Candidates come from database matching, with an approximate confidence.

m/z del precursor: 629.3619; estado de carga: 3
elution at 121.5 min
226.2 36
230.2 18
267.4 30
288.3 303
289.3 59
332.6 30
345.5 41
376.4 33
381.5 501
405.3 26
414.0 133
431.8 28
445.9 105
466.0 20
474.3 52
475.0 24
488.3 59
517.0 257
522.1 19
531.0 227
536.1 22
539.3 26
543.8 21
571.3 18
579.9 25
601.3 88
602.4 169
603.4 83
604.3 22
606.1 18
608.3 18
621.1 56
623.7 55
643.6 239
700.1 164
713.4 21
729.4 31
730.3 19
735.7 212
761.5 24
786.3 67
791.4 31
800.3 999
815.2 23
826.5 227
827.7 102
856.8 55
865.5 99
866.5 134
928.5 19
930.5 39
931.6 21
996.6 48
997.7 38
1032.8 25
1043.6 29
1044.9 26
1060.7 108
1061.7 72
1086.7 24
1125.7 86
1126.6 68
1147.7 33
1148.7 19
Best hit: (tmt)-FRLDEGLPQIAEIR
Assignment confidence: 0.99
Other contenders: none found
Mods: a TMT 6/10/11-plex tag on the N-terminus; Formula: C82[13C]4H141N22[15N]O24; Calculated mass: 1885.0624 Da; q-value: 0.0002; Protein: E3 ubiquitin-protein ligase HERC2 (PAPYR_6903, A0ABQ8UH86); Protein positions: 4045-4058; Species: Paratrimastix pyriformis; Measured neutral mass: 1885.064 Da
Ion assignments:
m/z 288.3: y2
m/z 488.3: y4
m/z 601.3: y5
m/z 729.4: y6
m/z 826.5: y7
m/z 414.0: y7 2+
m/z 996.6: y9
m/z 1125.7: y10
m/z 621.1: y11 2+
m/z 267.4: b2 2+
m/z 761.5: b4
m/z 381.5: b4 2+
m/z 445.9: b5 2+
m/z 474.3: b6 2+
m/z 1060.7: b7
m/z 531.0: b7 2+
m/z 643.6: b9 2+
m/z 700.1: b10 2+
m/z 735.7: b11 2+
m/z 800.3: b12 2+
m/z 930.5: b6-NH3
m/z 1043.6: b7-NH3
m/z 827.7: y7 iso1
m/z 931.6: b6-NH3 iso1
m/z 997.7: y9 iso1
m/z 1061.7: b7 iso1
m/z 1126.6: y10 iso1

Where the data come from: Sample origin: Paratrimastix pyriformis. Experimental condition: material: cells; tmt channels: differential centrifugation subcellular fractions (LOPIT). enzyme=trypsin. Spectra were acquired by CID fragmentation; the instrument was Orbitrap Fusion. The fragment scans are low resolution (about ±0.5 m/z).